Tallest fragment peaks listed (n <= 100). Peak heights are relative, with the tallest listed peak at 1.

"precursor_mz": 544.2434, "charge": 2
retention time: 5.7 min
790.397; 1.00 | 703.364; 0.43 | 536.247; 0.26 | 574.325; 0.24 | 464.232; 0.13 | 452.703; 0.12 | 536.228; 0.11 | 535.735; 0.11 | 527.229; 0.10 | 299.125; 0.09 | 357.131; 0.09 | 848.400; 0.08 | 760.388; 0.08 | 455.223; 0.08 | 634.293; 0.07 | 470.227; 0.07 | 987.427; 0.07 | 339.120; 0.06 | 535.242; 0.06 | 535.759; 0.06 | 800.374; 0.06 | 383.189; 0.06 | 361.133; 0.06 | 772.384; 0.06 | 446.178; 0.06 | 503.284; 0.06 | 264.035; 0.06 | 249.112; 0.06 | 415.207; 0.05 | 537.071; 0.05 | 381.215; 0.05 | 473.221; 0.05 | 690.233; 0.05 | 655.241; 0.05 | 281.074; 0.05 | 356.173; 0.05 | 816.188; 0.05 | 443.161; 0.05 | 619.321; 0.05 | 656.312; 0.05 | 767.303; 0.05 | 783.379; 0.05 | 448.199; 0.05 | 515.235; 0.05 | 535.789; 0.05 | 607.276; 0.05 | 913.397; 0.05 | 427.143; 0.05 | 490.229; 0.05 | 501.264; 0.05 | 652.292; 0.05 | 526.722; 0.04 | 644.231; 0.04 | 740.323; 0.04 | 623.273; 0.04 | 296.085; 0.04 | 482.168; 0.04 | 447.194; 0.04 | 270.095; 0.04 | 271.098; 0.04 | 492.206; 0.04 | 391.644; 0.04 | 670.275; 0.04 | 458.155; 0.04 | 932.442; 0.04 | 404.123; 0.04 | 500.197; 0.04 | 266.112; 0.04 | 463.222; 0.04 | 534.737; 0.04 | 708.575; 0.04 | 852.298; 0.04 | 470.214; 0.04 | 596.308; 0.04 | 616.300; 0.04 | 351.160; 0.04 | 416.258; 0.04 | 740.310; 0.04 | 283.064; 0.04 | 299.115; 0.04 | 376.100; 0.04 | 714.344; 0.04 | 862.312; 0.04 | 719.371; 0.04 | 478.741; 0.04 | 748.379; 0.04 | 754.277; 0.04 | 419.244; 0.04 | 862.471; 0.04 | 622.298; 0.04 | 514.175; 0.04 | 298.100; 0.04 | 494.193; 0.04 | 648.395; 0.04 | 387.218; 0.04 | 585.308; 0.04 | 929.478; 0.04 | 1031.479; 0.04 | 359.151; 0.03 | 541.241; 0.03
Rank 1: C(+57.02)HSEASLQR (99%)
Modifications: carbamidomethylation on C1
Monoisotopic mass: 1086.4876 Da
Bond coverage: 7 of 8
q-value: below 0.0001
Neutral mass: 1086.472 Da
Peak annotations: 270.10 a2, 298.10 b2, 357.13 a3, 416.26 y3, 455.22 y8-H2O²⁺, 464.23 y8²⁺, 503.28 y4, 514.18 b4, 535.24 p-H2O²⁺, 535.74 p-NH3²⁺, 574.33 y5, 703.36 y6, 767.30 b7-H2O, 772.38 y7-H2O, 790.40 y7, 913.40 b8

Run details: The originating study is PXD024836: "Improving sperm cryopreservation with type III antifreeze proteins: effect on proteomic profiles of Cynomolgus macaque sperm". Experimental condition: organism: Macaca fascicularis; material: sperm. The digesting enzyme was trypsin. The measurements were made on timsTOF Pro.